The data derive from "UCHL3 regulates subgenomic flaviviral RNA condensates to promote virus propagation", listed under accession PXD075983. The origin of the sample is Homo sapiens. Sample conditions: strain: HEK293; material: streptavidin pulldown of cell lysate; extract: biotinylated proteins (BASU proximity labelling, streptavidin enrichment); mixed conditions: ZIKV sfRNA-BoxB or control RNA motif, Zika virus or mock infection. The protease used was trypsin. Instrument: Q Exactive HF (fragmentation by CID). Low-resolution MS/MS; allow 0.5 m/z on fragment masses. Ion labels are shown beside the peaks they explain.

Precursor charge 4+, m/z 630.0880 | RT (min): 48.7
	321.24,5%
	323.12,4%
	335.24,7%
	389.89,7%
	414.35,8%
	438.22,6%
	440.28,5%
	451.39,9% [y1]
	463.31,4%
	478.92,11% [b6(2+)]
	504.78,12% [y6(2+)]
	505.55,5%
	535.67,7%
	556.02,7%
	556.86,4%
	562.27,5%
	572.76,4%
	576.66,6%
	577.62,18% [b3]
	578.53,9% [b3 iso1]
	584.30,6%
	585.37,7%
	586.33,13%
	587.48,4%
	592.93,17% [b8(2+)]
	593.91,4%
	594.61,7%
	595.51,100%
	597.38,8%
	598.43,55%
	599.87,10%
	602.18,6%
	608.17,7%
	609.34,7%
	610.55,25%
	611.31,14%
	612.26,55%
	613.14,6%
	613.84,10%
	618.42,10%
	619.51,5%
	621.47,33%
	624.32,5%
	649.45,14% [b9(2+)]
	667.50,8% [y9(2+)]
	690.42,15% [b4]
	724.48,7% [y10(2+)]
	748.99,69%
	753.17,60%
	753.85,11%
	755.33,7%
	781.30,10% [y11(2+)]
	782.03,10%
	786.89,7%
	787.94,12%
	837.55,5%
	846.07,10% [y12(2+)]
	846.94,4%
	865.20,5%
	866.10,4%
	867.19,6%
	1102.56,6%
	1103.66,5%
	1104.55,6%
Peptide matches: {"[TMTpro]-SQGLHENNIPDNETGRK[TMTpro]": 0.99}
Modified residues: a TMTpro tag on the N-terminus and a TMTpro tag on K17; Formula: C93[13C]14H175N29[15N]4O36; Theoretical neutral mass: 2516.3229 Da; Explained intensity: 17%; Organism: Homo sapiens; Neutral mass: 2516.323 Da; Residues whose order the peaks leave open: S1-G3, P10-D11, N12-R16